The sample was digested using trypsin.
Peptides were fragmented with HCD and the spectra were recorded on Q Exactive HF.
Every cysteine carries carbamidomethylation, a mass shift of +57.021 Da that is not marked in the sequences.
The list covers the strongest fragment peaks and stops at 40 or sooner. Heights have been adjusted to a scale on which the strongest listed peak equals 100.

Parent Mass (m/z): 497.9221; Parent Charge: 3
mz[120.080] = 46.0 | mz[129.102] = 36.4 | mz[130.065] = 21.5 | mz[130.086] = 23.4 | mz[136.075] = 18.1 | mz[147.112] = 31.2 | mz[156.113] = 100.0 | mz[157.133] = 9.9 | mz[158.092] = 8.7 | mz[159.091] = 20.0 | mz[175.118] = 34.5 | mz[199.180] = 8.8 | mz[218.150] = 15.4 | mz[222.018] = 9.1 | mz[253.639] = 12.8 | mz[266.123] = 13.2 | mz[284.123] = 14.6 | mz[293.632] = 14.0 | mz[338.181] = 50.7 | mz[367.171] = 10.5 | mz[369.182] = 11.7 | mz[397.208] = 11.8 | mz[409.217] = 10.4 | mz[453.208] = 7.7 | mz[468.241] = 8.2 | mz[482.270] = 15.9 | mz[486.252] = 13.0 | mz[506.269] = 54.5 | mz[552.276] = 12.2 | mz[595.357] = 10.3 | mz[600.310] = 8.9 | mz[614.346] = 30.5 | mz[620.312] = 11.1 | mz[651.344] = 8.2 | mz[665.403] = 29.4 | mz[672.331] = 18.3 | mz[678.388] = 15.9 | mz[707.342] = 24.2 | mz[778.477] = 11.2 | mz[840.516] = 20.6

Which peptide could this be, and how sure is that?
KELDWLSNPSFR
Chance of being right: 99%

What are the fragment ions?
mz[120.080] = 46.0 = imm(F) | mz[129.102] = 36.4 = ? | mz[130.065] = 21.5 = ? | mz[130.086] = 23.4 = ? | mz[136.075] = 18.1 = ? | mz[147.112] = 31.2 = ? | mz[156.113] = 100.0 = ? | mz[157.133] = 9.9 = ? | mz[158.092] = 8.7 = y1-NH3 | mz[159.091] = 20.0 = imm(W) | mz[175.118] = 34.5 = y1 | mz[199.180] = 8.8 = ? | mz[218.150] = 15.4 = ? | mz[222.018] = 9.1 = ? | mz[253.639] = 12.8 = y4++ | mz[266.123] = 13.2 = ? | mz[284.123] = 14.6 = ? | mz[293.632] = 14.0 = ? | mz[338.181] = 50.7 = ? | mz[367.171] = 10.5 = ? | mz[369.182] = 11.7 = ? | mz[397.208] = 11.8 = ? | mz[409.217] = 10.4 = y3 | mz[453.208] = 7.7 = ? | mz[468.241] = 8.2 = b4-H2O | mz[482.270] = 15.9 = ? | mz[486.252] = 13.0 = b4 | mz[506.269] = 54.5 = y4 | mz[552.276] = 12.2 = ? | mz[595.357] = 10.3 = ? | mz[600.310] = 8.9 = ? | mz[614.346] = 30.5 = ? | mz[620.312] = 11.1 = y5 | mz[651.344] = 8.2 = ? | mz[665.403] = 29.4 = ? | mz[672.331] = 18.3 = b5 | mz[678.388] = 15.9 = ? | mz[707.342] = 24.2 = y6 | mz[778.477] = 11.2 = ? | mz[840.516] = 20.6 = ?
Another precursor seems to contribute: RPDLLTM(+15.99)VVDYR [z=3] - y2 338.181, y3 453.208, b4 482.270, y4 552.276, b5 595.357, y5 651.344